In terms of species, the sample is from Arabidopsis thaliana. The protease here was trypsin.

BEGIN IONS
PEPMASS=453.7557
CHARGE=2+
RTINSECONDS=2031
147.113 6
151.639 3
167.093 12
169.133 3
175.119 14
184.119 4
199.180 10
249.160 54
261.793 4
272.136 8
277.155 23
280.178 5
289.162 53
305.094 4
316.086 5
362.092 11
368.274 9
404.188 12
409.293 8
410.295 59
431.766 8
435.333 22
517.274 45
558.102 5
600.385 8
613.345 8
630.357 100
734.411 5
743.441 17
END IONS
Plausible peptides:
- YLILDNR [weak]
- YLLLDNR [weak]
I/L variants: identical fragment masses.
Fragment assignments under the best match: [(175.12, "y1"), (249.16, "a2"), (272.14, "y2-NH3"), (277.16, "b2"), (289.16, "y2"), (404.19, "y3"), (517.27, "y4"), (630.36, "y5"), (743.44, "y6")]